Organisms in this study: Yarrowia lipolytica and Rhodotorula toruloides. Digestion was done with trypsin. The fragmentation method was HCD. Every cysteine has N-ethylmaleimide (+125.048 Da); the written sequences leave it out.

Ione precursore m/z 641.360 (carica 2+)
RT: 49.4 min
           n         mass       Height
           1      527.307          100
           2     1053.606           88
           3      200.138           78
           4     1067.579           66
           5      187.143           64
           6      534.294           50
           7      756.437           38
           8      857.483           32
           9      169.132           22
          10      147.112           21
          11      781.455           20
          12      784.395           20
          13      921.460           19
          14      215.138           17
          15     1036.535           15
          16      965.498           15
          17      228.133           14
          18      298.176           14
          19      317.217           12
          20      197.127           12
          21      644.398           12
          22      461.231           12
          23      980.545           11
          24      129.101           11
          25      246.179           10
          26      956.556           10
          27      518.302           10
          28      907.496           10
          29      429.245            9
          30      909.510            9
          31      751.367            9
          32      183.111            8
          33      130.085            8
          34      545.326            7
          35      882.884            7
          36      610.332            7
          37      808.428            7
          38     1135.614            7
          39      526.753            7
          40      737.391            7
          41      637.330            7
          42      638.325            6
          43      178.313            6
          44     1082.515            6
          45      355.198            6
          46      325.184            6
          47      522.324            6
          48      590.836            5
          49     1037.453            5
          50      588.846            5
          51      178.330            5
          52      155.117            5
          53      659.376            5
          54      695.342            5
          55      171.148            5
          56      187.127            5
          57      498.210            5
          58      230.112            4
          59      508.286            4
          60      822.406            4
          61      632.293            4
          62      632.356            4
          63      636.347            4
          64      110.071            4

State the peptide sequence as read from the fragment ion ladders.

The precursor is at m/z 641.360, its charge is 2+, and its neutral mass is 1280.705 Da.

y ions read from the C-terminal end; the starting point is water plus a proton (19.018):
y1 147.112: +128.094 = K
y2 246.179: +99.067 = V
y3 317.217: +71.038 = A
y5 545.326: +228.109 = tentatively D + L/I, or E + V, or M + P, order unknown
y6 644.398: +99.072 = V
y7 781.455: +137.057 = H
y8 909.510: +128.055 = Q
y9 980.545: +71.035 = A
y10 1067.579: +87.034 = S
Taking the last y ion from MH+ leaves 214.13 = tentatively L/I + T, order unknown

b series from the N-terminal end, starting value H+ (1.007):
b2 215.138: +214.131 = tentatively L/I + T, order unknown
b 638.325: +423.187 = a gap, left open
b 737.391: +99.066 = V
b 965.498: +228.107 = tentatively D + L/I, or E + V, or M + P, order unknown
b 1036.535: +71.037 = A
b 1135.614: +99.079 = V
From: last b ion; to: whole peptide (MH+ - H2O); difference: 128.09 = K

Result: <gap 214.131>SAQHV<gap 228.107>AVK, incomplete where a mass is shown.

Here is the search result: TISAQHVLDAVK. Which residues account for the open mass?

- TI: calculated 214.132, observed 214.131
- LD: calculated 228.111, observed 228.107
The whole peptide comes to 1280.709 Da, against 1280.705 measured.

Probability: 99%
Annotation: 110.071 = imm(H), 129.101 = y1-H2O, 130.085 = y1-NH3, 147.112 = y1, 187.143 = a2, 197.127 = b2-H2O, 215.138 = b2, 246.179 = y2, 317.217 = y3, 355.198 = b4-H2O, 534.294 = y10²⁺, 545.326 = y5, 590.836 = y11²⁺, 632.356 = p-H2O²⁺, 638.325 = b6, 644.398 = y6, 737.391 = b7, 781.455 = y7, 909.510 = y8, 965.498 = b9, 980.545 = y9, 1036.535 = b10, 1067.579 = y10, 1135.614 = b11